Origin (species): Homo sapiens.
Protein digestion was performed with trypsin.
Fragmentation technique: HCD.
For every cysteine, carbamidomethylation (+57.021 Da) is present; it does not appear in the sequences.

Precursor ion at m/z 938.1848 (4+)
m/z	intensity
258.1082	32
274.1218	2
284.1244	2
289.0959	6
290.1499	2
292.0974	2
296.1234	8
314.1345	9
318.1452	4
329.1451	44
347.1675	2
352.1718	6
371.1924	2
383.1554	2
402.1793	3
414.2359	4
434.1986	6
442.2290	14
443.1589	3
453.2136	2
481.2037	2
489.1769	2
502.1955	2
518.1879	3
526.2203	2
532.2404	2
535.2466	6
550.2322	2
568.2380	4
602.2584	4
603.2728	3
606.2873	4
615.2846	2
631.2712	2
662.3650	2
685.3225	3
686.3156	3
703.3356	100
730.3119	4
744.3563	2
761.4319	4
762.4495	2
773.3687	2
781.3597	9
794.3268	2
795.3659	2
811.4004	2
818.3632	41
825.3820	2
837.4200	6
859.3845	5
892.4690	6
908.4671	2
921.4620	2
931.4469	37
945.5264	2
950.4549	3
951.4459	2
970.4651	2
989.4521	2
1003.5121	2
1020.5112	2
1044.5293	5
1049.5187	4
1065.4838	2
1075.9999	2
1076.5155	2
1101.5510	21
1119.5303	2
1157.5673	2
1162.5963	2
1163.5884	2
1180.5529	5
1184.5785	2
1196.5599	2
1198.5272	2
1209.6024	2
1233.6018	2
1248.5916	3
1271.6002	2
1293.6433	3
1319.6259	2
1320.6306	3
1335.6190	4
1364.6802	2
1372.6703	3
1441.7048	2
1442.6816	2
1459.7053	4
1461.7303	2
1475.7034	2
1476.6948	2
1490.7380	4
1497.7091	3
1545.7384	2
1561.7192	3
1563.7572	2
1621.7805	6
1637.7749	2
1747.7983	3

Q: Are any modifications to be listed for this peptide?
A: Yes. Mods: oxidation on M25.

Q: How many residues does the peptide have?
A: 36 residues.

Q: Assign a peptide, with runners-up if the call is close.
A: DAAAICQPSAGVHIVMPGYYSPESM[Oxidation]GLLDPATSDGR, confident

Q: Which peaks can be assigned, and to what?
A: 258.1082 b3; 274.1218 internal IC; 284.1244 internal DPA; 289.0959 internal CQ; 292.0974 internal SM[Oxidation]G; 296.1234 internal SPE-H2O; 314.1345 internal SPE; 318.1452 internal PGY; 329.1451 b4; 347.1675 y3; 352.1718 y7++; 402.1793 internal ICQ; 414.2359 a5; 434.1986 y4; 442.2290 b5; 481.2037 internal PGYY; 518.1879 internal PESM[Oxidation]G; 535.2466 y5; 568.2380 internal PGYYS; 602.2584 b6; 606.2873 y6; 631.2712 internal PESM[Oxidation]GL; 685.3225 y7-H2O; 686.3156 y7-NH3; 703.3356 y7; 730.3119 b7; 781.3597 y15++; 811.4004 b16++; 818.3632 y8; 931.4469 y9; 1044.5293 y10; 1101.5510 y11; 1248.5916 y12; 1335.6190 y13; 1490.7380 b15; 1497.7091 y15-CH4SO; 1561.7192 y15; 1621.7805 b16

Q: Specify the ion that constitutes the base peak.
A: mz=703.3356; ion=y7; description=the last 7 residues (PATSDGR), charge 1+